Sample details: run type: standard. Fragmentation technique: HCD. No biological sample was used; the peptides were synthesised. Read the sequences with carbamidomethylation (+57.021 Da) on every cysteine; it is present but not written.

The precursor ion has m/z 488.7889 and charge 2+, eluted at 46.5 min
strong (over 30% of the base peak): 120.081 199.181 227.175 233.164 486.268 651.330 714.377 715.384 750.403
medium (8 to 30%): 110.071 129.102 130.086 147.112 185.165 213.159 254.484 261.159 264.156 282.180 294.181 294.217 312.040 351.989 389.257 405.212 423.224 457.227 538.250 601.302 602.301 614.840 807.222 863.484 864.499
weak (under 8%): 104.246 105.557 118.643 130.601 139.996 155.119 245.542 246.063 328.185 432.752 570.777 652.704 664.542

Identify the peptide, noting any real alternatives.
{"LLVLDEFK": "99%"}

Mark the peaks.
120.081,F immonium
129.102,y1-H2O+
130.086,y1-NH3+
147.112,y1+
185.165,int. LV-CO
199.181,a2+
213.159,int. LV
227.175,b2+
294.181,y2+
328.185,int. VLD
405.212,y3-H2O+
423.224,y3+
457.227,int. VLDE
538.250,y4+
651.330,y5+
750.403,y6+
863.484,y7+